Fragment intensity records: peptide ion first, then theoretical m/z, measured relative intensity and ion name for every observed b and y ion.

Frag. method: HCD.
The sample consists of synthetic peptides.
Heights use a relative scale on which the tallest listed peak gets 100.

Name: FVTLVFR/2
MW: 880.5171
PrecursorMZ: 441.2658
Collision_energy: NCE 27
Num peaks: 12
175.119 3 y1
247.144 15 b2
267.674 1 y4^2
318.197 1 y5^2
322.187 4 y2
348.192 3 b3
367.732 1 y6^2
421.256 13 y3
461.276 1 b4
534.340 12 y4
635.388 100 y5
734.456 7 y6

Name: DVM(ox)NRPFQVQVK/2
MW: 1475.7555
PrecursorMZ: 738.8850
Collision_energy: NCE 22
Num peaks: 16
147.113 35 y1
246.181 42 y2
374.240 25 y3
473.308 13 y4
502.735 10 b8^2
552.269 21 b9^2
616.298 66 b10^2
631.837 11 y10^2
665.832 56 b11^2
681.372 100 y11^2
729.335 4 b6
845.488 14 y7
876.403 7 b7
1103.530 24 b9
1231.589 30 b10
1330.657 30 b11

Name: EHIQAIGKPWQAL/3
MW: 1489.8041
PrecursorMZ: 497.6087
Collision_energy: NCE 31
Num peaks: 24
132.102 75 y1
203.139 43 y2
254.629 4 b4^2
267.109 54 b2
290.148 5 b5^2
331.198 2 y3
346.690 1 b6^2
380.193 42 b3
400.227 1 y7^2
487.775 1 b9^2
508.251 35 b4
517.277 1 y4
579.289 100 b5
580.814 16 b10^2
614.330 13 y5
644.844 5 b11^2
680.362 5 b12^2
692.373 29 b6
742.425 1 y6
749.394 10 b7
799.446 23 y7
877.489 5 b8
912.530 2 y8
983.567 1 y9

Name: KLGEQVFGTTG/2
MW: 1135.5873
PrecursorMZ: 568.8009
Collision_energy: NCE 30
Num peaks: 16
177.087 100 y2
242.186 7 b2
278.135 8 y3
328.192 2 b6^2
335.156 3 y4
401.727 3 b7^2
428.250 6 b4
430.237 2 b8^2
480.761 7 b9^2
482.225 9 y5
531.285 3 b10^2
556.309 13 b5
655.377 56 b6
802.446 40 b7
859.467 32 b8
960.515 46 b9

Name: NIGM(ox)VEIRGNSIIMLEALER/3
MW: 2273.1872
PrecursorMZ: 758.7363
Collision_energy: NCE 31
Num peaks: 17
175.119 16 y1
228.134 26 b2
285.156 12 b3
488.283 7 y4
617.325 10 y5
673.361 3 y12^2
707.380 3 b13^2
730.409 17 y6
773.386 4 b7
807.953 3 y14^2
829.442 9 b15^2
861.450 11 y7
872.475 11 y15^2
922.009 9 y16^2
974.534 9 y8
995.527 13 y17^2
1024.037 100 y18^2

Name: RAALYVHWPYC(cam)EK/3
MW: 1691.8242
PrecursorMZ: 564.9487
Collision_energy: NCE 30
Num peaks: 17
147.113 23 y1
406.232 67 b7^2
412.267 9 b4
436.186 17 y3
499.272 27 b8^2
510.224 17 y7^2
547.798 7 b9^2
575.330 29 b5
599.249 9 y4
629.330 4 b10^2
674.398 91 b6
696.302 100 y5
773.867 7 b12^2
811.457 39 b7
882.381 38 y6
997.537 9 b8
1019.440 8 y7

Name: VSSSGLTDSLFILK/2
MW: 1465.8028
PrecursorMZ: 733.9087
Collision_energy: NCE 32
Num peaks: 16
147.113 21 y1
187.108 36 b2
260.197 32 y2
373.281 17 y3
520.349 21 y4
531.277 4 b6
633.433 7 y5
720.465 19 y6
835.492 33 y7
936.540 100 y8
1049.624 23 y9
1094.536 3 b11
1106.646 42 y10
1193.678 32 y11
1280.710 33 y12
1367.742 18 y13

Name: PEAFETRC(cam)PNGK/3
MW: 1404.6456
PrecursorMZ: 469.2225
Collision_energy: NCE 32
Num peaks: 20
147.113 28 y1
204.134 36 y2
227.103 42 b2
298.140 17 b3
318.177 3 y3
415.230 9 y4
416.203 3 b7^2
416.708 30 y7^2
445.208 11 b4
481.230 12 y8^2
496.219 9 b8^2
554.764 23 y9^2
575.261 7 y5
590.282 100 y10^2
630.277 7 b11^2
654.804 80 y11^2
832.409 10 y7
961.452 10 y8
1088.483 4 b9
1108.520 5 y9

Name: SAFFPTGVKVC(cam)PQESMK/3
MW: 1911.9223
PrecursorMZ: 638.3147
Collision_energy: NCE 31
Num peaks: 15
147.113 14 y1
159.076 16 b2
278.153 4 y2
306.145 33 b3
365.185 10 y3
603.305 4 y10^2
631.815 11 y11^2
682.339 19 y12^2
719.339 21 y6
730.865 100 y13^2
804.400 25 y14^2
877.934 12 y15^2
879.370 17 y7
978.438 13 y8
1106.533 13 y9

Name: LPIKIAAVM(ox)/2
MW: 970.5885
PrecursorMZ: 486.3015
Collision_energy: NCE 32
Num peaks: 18
166.053 100 y1
211.144 14 b2
265.122 14 y2
324.228 3 b3
336.159 2 y3
354.244 1 b7^2
403.779 1 b8^2
407.196 2 y4
429.760 37 y8^2
452.323 9 b4
520.280 2 y5
565.407 4 b5
636.444 6 b6
648.375 13 y6
707.481 22 b7
761.459 13 y7
806.550 24 b8
858.512 12 y8

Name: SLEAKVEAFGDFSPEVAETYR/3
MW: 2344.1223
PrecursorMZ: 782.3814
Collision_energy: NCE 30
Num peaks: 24
175.119 10 y1
201.123 19 b2
330.166 8 b3
401.203 6 b4
439.230 7 y3
482.740 62 y8^2
526.256 6 y9^2
529.298 4 b5
568.273 12 y4
574.285 5 b11^2
628.366 8 b6
639.310 34 y5
691.335 3 b13^2
738.378 31 y6
757.409 10 b7
828.446 12 b8
867.421 15 y7
964.473 100 y8
975.515 7 b9
1032.536 3 b10
1051.505 27 y9
1147.563 22 b11
1198.574 3 y10
1381.663 8 b13